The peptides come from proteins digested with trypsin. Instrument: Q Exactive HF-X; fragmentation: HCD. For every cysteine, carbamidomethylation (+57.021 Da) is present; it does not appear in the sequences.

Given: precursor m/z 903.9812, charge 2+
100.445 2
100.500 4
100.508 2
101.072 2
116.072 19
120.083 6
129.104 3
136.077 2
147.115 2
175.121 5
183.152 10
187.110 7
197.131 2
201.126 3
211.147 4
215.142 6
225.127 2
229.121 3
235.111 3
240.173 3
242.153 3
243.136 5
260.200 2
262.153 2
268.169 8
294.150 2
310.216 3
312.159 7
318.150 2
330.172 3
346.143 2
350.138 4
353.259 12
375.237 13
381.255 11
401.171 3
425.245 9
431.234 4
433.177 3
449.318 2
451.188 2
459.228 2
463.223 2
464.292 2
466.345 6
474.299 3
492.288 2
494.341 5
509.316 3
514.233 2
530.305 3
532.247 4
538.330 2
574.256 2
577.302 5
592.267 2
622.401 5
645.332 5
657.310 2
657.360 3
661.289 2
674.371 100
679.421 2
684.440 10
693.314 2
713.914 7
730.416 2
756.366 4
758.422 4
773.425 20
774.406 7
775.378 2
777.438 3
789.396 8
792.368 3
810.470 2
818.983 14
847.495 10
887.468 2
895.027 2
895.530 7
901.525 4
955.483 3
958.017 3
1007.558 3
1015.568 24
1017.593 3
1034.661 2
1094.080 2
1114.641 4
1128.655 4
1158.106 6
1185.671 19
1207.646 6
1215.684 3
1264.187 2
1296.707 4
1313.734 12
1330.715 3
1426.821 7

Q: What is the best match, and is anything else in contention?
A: ELSFDTVIIDPPSFAR - 99%

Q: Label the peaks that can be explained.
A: y1 at 175.121; y6 at 674.371; y7 at 789.396; y9 at 1015.568; y10 at 1114.641; y11 at 1215.684; y12 at 1330.715; b2 at 243.136; b3 at 330.172; b5 at 592.267; b6 at 693.314; y14-NH3++ at 774.406; b2-H2O at 225.127; b3-H2O at 312.159; b4-H2O at 459.228; b5-H2O at 574.256; b8-H2O at 887.468; a2 at 215.142; internal SFD at 350.138; internal SFDT at 451.188; internal LSFD at 463.223; Imm-F at 120.083